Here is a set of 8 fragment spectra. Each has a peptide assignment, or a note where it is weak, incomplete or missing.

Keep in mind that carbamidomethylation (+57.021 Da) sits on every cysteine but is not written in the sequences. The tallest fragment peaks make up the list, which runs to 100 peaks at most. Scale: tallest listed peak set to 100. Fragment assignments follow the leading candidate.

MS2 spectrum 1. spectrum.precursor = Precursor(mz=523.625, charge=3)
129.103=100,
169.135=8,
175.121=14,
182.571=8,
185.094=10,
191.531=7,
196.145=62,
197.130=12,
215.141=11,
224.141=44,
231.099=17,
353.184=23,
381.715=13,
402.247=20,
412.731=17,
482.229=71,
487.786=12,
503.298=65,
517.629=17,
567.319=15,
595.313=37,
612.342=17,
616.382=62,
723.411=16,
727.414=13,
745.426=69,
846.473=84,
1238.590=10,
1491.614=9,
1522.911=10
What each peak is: 175.121 y1 +R; 402.247 y3 +NL; 503.298 y4 +T; 616.382 y5 +L; 745.426 y6 +E; 846.473 y7 +T; 487.786 y8++ +K; 353.184 b3 +QLE[Dehydrated]; 482.229 b4 +E; 595.313 b5 +L; 723.411 b6 +K; 412.731 b7++ +T; 727.414 y6-H2O; 224.141 b2-H2O; 567.319 a5; 517.629 precursor-H2O+++; 197.130 internal LT-H2O; 215.141 internal LT; 231.099 internal TE
Top candidate: QLE[Dehydrated]ELKTELTNLR, probability 0.45; else QLEE[Dehydrated]LKTELTNLR, probability 0.40
The peaks do not settle the modification site.

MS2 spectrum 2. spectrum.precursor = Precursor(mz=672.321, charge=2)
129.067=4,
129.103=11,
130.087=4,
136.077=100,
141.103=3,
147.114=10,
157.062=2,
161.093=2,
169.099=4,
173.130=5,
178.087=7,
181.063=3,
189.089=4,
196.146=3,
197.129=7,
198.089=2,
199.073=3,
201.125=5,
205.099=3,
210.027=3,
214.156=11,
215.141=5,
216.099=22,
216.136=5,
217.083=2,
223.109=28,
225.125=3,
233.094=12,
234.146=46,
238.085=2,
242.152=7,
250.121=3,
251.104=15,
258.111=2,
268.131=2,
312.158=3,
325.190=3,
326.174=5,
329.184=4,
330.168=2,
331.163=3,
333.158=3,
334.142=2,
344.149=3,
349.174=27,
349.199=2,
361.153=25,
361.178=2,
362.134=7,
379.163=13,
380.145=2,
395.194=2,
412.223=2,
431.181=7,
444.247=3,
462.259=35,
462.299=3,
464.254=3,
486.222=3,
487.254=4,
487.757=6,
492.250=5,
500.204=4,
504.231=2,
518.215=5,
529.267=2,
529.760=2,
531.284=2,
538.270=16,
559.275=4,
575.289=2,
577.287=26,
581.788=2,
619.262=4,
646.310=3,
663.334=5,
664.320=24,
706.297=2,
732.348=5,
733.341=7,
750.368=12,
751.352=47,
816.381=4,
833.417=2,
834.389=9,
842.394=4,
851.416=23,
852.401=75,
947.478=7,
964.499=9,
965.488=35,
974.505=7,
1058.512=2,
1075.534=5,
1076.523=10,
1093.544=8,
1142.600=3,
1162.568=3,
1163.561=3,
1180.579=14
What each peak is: 147.114 y1 +K; 234.146 y2 +S; 349.174 y3 +D; 462.259 y4 +L; 577.287 y5 +N[Deamidated]; 664.320 y6 +S; 751.352 y7 +S; 852.401 y8 +T; 965.488 y9 +L; 1093.544 y10 +Q; 1180.579 y11 +S; 251.104 b2 +YS; 379.163 b3 +Q; 492.250 b4 +L; 129.103 y1-H2O; 130.087 y1-NH3; 216.136 y2-H2O; 331.163 y3-H2O; 444.247 y4-H2O; 559.275 y5-H2O; 646.310 y6-H2O; 733.341 y7-H2O; 834.389 y8-H2O; 947.478 y9-H2O; 1075.534 y10-H2O; 1076.523 y10-NH3; 538.270 y10-H2O++; 1162.568 y11-H2O; 1163.561 y11-NH3; 581.788 y11-H2O++; 233.094 b2-H2O; 361.153 b3-H2O; 362.134 b3-NH3; 575.289 b5-H2O; 223.109 a2; 464.254 a4; 161.093 internal TS-CO; 189.089 internal TS; 197.129 internal LT-H2O; 198.089 internal SQ-H2O; 214.156 internal QL-CO; 215.141 internal LT; 216.099 internal SQ; 242.152 internal QL; 329.184 internal SQL; 344.149 internal N[Deamidated]LD; 431.181 internal SN[Deamidated]LD; 136.077 imm(Y)
Top candidate: YSQLTSSN[Deamidated]LDSK, probability 0.99
Monoisotopic mass: 1342.6252 Da
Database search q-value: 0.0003
Residues the ladder does not order: none

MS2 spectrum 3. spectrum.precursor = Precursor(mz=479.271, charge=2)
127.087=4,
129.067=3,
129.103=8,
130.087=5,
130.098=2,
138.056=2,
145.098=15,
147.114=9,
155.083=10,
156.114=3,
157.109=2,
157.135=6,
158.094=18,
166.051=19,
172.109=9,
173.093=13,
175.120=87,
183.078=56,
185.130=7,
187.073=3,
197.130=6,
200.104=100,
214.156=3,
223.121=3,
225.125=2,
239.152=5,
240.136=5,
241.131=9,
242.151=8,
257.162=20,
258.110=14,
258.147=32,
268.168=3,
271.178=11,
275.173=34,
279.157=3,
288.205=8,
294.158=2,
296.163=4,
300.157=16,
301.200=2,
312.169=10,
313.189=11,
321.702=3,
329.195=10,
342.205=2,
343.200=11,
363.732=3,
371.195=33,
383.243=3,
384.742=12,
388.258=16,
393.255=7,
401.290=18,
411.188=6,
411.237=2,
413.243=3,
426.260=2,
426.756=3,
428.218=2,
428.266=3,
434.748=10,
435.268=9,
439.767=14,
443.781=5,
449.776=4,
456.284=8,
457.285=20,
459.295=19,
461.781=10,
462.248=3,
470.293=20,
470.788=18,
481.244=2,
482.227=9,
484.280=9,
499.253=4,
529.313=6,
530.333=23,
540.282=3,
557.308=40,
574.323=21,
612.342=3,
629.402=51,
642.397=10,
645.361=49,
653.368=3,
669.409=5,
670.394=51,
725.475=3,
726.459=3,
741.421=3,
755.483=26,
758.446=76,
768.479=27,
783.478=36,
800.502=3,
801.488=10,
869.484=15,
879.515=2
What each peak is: 147.114 y1 +K; 275.173 y2 +Q; 388.258 y3 +I; 459.295 y4 +A; 574.323 y5 +D; 645.361 y6 +A; 758.446 y7 +L; 200.104 b2 +AQ; 313.189 b3 +L; 499.253 b5 +AD; 129.103 y1-H2O; 130.087 y1-NH3; 257.162 y2-H2O; 258.147 y2-NH3; 741.421 y7-NH3; 869.484 y8-NH3; 434.748 y8-H2O++; 183.078 b2-NH3; 296.163 b3-NH3; 481.244 b5-H2O; 482.227 b5-NH3; 172.109 a2; 258.110 internal ADA; 300.157 internal LAD; 371.195 internal LADA; 428.218 internal QLAD
Top candidate: AQLADAIQK, probability 0.90
Monoisotopic mass: 956.5291 Da
Residues the ladder does not order: A1-Q2

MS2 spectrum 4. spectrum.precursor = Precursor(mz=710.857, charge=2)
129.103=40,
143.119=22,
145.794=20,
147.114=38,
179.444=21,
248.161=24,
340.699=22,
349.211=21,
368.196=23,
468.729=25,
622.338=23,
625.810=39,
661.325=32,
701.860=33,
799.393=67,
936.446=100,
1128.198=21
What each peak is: 147.114 y1 +K; 248.161 y2 +T; 349.211 y3 +T; 799.393 y7; 936.446 y8 +H; 468.729 y8++; 625.810 y11++ +NTV; 661.325 y12++ +A; 622.338 b6; 129.103 y1-H2O; 368.196 b4-H2O; 143.119 a2; 701.860 precursor-H2O++
Top candidate: VANTVHSTFDTTK, probability 0.99
Monoisotopic mass: 1419.6994 Da
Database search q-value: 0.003
Residues the ladder does not order: N3-V5, S7-D10

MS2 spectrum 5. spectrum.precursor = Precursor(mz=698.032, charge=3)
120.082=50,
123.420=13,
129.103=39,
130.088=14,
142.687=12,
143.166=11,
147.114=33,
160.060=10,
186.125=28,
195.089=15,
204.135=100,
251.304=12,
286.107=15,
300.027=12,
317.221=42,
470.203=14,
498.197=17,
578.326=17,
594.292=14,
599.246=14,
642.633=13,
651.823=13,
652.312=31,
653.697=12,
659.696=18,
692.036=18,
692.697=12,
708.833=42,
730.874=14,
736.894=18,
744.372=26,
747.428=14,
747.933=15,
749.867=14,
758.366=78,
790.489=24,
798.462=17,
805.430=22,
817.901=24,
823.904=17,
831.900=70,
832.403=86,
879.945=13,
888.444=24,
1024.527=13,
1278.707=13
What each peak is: 147.114 y1 +K; 204.135 y2 +G; 317.221 y3 +I; 790.489 y7; 747.428 y13++; 659.696 y18+++; 498.197 b5; 599.246 b6 +T; 594.292 b11++; 708.833 b13++ +N[Deamidated]N; 758.366 b14++ +V; 831.900 b15++ +F; 888.444 b16++ +I; 129.103 y1-H2O; 130.088 y1-NH3; 186.125 y2-H2O; 286.107 b3-H2O; 470.203 a5; 692.036 precursor-H2O+++; 195.089 internal GH; 120.082 imm(F); 747.933 y13++ M+1; 832.403 b15++ M+1
Top candidate: DSTGHTFATRLN[Deamidated]NVFIIGK, probability 0.85; else DSTGHTFATRLNN[Deamidated]VFIIGK, probability 0.10
The peaks do not settle the modification site.
Monoisotopic mass: 2091.0749 Da
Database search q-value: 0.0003
Residues the ladder does not order: S2-H5, F7-L11

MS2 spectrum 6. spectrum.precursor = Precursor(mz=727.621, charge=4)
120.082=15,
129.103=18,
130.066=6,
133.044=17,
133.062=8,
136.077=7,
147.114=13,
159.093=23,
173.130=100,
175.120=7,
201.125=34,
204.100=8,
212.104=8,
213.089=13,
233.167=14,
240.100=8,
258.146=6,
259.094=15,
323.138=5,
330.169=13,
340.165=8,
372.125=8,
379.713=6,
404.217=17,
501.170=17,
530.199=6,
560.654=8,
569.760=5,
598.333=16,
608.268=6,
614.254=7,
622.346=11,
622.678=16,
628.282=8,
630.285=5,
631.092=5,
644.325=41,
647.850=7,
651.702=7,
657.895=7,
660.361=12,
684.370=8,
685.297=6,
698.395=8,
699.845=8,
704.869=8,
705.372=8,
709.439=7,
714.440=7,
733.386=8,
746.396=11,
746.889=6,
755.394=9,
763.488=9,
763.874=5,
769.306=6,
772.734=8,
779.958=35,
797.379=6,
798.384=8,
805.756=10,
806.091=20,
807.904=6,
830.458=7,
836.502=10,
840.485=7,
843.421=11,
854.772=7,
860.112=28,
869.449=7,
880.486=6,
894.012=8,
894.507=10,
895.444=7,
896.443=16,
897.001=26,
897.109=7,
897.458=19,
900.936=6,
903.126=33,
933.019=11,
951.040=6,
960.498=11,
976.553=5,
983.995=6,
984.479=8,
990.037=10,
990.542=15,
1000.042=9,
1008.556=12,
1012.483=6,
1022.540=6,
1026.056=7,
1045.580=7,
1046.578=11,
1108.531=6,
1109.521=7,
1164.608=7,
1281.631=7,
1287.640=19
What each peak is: 147.114 y1 +K; 404.217 y4 +GAE; 1287.640 y12; 644.325 y12++; 807.904 y15++ +AQQ; 843.421 y16++ +A; 900.936 y17++ +D; 772.734 y21+++; 805.756 y22+++ +V; 860.112 y23+++ +Y; 903.126 y24+++ +E; 201.125 b2 +SL; 330.169 b3 +E; 1008.556 b8; 129.103 y1-H2O; 258.146 y2-H2O; 130.066 y2-NH3++; 699.845 y13-NH3++; 763.874 y14-NH3++; 990.542 b8-H2O; 173.130 a2; 120.082 imm(F); 136.077 imm(Y); 806.091 y22+++ M+1
Top candidate: SLEYVFRLVDAAQQPAFRPAEN[Deamidated]GAEK, probability 0.85
Monoisotopic mass: 2906.4563 Da
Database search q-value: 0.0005
Residues the ladder does not order: S1-L2, F6-L8, A12-Q14, P15-N22, G23-E25

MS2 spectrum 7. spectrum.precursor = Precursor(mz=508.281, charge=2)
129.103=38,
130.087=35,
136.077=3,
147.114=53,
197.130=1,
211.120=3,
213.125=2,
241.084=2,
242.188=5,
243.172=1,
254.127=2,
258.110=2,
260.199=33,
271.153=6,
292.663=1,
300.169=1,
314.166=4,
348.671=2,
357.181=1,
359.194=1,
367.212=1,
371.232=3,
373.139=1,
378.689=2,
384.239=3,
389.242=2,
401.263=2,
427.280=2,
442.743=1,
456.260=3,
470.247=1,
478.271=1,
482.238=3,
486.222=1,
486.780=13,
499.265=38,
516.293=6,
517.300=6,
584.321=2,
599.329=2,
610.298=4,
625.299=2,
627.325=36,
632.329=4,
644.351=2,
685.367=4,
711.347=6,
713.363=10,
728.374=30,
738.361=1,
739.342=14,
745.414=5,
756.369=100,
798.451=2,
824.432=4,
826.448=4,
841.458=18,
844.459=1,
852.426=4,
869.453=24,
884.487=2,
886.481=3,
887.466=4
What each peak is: 147.114 y1 +K; 260.199 y2 +L; 389.242 y3 +E; 517.300 y4 +Q; 632.329 y5 +D; 745.414 y6 +L; 271.153 b2 +[Carbamyl]-AR; 384.239 b3 +L; 499.265 b4 +D; 627.325 b5 +Q; 314.166 b5++; 756.369 b6 +E; 378.689 b6++; 869.453 b7 +L; 129.103 y1-H2O; 130.087 y1-NH3; 242.188 y2-H2O; 243.172 y2-NH3; 371.232 y3-H2O; 884.487 y7-NH3; 254.127 b2-NH3; 367.212 b3-NH3; 482.238 b4-NH3; 610.298 b5-NH3; 738.361 b6-H2O; 739.342 b6-NH3; 852.426 b7-NH3; 599.329 a5; 728.374 a6; 841.458 a7; 258.110 internal QE; 357.181 internal LDQ; 373.139 internal DQE; 486.222 internal LDQE
Top candidate: [Carbamyl]-ARLDQELK, probability 0.90
Monoisotopic mass: 1014.5458 Da
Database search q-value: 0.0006
Residues the ladder does not order: A1-R2

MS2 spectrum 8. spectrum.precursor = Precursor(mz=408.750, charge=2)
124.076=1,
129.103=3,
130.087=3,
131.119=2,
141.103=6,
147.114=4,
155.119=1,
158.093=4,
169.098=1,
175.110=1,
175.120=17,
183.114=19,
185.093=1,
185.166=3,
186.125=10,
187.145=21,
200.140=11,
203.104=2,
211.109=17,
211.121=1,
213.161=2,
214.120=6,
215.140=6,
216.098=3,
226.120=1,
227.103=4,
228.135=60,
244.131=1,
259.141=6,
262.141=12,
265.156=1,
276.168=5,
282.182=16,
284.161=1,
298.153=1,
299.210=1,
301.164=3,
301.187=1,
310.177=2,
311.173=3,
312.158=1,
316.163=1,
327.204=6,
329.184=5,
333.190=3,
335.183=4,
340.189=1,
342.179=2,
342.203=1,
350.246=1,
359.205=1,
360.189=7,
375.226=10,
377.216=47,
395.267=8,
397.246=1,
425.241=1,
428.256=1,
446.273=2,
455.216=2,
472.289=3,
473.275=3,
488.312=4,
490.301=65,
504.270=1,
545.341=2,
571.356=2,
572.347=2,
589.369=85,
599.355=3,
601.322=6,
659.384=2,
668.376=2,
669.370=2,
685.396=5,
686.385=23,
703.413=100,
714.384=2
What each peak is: 175.120 y1 +R; 276.168 y2 +T; 377.216 y3 +T; 490.301 y4 +L; 589.369 y5 +V; 703.413 y6 +N; 228.135 b2 +IN; 327.204 b3 +V; 158.093 y1-NH3; 259.141 y2-NH3; 359.205 y3-H2O; 360.189 y3-NH3; 472.289 y4-H2O; 473.275 y4-NH3; 571.356 y5-H2O; 572.347 y5-NH3; 685.396 y6-H2O; 686.385 y6-NH3; 211.109 b2-NH3; 310.177 b3-NH3; 200.140 a2; 299.210 a3; 175.110 internal TT-CO; 185.093 internal TT-H2O; 185.166 internal VL-CO; 186.125 internal NV-CO; 187.145 internal LT-CO; 203.104 internal TT; 213.161 internal VL; 214.120 internal NV; 215.140 internal LT
Top candidate: INVLTTR, probability 0.99
Monoisotopic mass: 815.4865 Da
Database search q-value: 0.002
Residues the ladder does not order: none

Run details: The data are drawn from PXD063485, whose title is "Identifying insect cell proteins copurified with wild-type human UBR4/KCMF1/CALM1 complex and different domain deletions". The material is from Trichoplusia ni. Recorded for this sample: strain: High Five cells; material: purified recombinant human UBR4/KCMF1/CALM1 complex with copurified insect proteins; extract: HisTrap affinity and size-exclusion purification. Protease used: trypsin. These are HCD spectra acquired on Orbitrap Exploris 480.